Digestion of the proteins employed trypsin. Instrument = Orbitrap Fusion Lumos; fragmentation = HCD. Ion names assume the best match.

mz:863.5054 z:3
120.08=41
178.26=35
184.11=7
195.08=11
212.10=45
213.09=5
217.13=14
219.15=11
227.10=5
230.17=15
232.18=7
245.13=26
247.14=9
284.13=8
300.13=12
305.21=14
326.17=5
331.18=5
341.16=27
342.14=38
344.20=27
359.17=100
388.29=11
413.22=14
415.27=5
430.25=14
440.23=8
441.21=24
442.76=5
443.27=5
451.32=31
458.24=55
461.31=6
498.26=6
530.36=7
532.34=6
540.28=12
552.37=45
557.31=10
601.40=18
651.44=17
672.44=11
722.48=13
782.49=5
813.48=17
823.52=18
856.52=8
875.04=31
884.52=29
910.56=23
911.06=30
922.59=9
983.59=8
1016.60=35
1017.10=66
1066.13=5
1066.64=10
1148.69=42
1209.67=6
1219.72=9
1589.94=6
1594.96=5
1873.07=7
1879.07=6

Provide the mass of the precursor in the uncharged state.
Result 2587.494 Da; calc: (m/z − 1.00728) × 3.

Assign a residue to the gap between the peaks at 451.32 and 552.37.
The separation is 101.05, consistent with threonine (T) at residue mass 101.05.

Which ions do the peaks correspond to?
mz,ion
451.32,y1
552.37,y2
651.44,y3
722.48,y4
823.52,y5
922.59,y6
1148.69,y8
1219.72,y9
875.04,y11²⁺
910.56,y12²⁺
1016.60,y14²⁺
1066.13,y15²⁺
212.10,b2
359.17,b3
458.24,b4
557.31,b5
195.08,b2-NH3
341.16,b3-H2O
342.14,b3-NH3
440.23,b4-H2O
441.21,b4-NH3
540.28,b5-NH3
184.11,a2
331.18,a3
430.25,a4
213.09,internal-PD
217.13,internal-PF-CO
219.15,internal-FV-CO
227.10,internal-PE
245.13,internal-PF
247.14,internal-FV
284.13,internal-PDA
326.17,internal-PEV
344.20,internal-PFV
443.27,internal-PFVV
498.26,internal-PEVTA
530.36,internal-PK[+304.2071]
601.40,internal-APK[+304.2071]
672.44,internal-APK[+304.2071]A
813.48,internal-PDAPK[+304.2071]
884.52,internal-PDAPK[+304.2071]A
120.08,Imm-F
305.21,tag ion
911.06,y12²⁺ iso1
1017.10,y14²⁺ iso1
1066.64,y15²⁺ iso1

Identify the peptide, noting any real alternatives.
NPFVVPDAPK[+304.2071]APEVTAVTK[+304.2071]
Certainty: high, 99%